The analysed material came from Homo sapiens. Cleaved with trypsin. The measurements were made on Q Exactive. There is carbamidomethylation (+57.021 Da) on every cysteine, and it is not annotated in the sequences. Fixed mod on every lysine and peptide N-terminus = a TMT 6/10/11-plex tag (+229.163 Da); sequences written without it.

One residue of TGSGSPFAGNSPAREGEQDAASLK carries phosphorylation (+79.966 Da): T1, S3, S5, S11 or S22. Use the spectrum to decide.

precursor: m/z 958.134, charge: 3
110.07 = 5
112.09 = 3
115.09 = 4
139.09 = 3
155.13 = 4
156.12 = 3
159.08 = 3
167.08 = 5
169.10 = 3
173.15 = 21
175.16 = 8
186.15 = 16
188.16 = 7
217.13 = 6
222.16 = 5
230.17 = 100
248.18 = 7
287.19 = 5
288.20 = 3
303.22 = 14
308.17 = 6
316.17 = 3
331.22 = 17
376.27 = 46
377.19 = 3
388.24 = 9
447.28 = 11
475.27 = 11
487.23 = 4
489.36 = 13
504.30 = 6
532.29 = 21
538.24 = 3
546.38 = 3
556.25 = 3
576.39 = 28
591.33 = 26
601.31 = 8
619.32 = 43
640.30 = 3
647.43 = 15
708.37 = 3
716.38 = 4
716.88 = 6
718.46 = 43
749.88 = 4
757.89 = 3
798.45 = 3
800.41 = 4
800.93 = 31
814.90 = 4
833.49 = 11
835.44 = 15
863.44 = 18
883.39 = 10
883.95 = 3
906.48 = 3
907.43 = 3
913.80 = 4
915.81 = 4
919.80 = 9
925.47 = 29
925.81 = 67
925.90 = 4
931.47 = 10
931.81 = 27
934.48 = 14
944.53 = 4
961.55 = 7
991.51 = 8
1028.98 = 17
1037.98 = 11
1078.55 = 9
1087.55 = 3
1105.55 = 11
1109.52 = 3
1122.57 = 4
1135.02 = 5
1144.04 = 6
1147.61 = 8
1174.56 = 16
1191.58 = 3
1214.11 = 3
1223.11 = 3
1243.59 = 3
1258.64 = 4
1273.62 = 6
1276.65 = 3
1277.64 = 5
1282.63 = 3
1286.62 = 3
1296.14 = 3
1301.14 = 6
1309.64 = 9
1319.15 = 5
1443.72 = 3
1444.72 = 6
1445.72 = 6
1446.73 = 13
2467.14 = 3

What is seen for b5+ at 619.32, b7+ at 863.44 and b8+ at 934.48 fits S11 and does not fit S5. The fragment evidence, b4+ at 532.29, b5+ at 619.32 and b7+ at 863.44, agrees with S11 but not with S3. It is S11, and not T1, that fits b4+ at 532.29, b5+ at 619.32 and b7+ at 863.44. The modified site is S11, giving TGSGSPFAGNS[+79.9663]PAREGEQDAASLK.

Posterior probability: 99%
Assignments: 112.09 imm(R-NH3) | 159.08 int(AS) | 169.10 int(PA) | 230.17 tag ion | 303.22 a1+ | 316.17 int(PFA) | 331.22 b1+ | 376.27 y1+ | 388.24 b2+ | 447.28 a3+ | 475.27 b3+ | 487.23 int(PFAGN) | 489.36 y2+ | 504.30 a4+ | 532.29 b4+ | 576.39 y3+ | 591.33 a5+ | 601.31 b5-H2O+ | 619.32 b5+ | 640.30 int(PAREGE) | 647.43 y4+ | 708.37 y11-NH3++ | 716.38 b6+ | 716.88 y11++ | 718.46 y5+ | 749.88 b14-H3PO4++ | 800.93 y13++ | 833.49 y6+ | 835.44 y14-H3PO4++ | 863.44 b7+ | 883.39 b16-NH3++ | 906.48 a8+ | 907.43 b17-H3PO4++ | 925.47 parent-H3PO4+++ | 925.81 parent-H3PO4+++ isotope | 934.48 b8+ | 961.55 y7+ | 991.51 b9+ | 1028.98 b19-H3PO4++ | 1078.55 y19-H3PO4++ | 1105.55 b10+ | 1147.61 y9+ | 1174.56 b11-H3PO4+ | 1258.64 y10-H2O+ | 1276.65 y10+ | 2467.14 y22-H2O+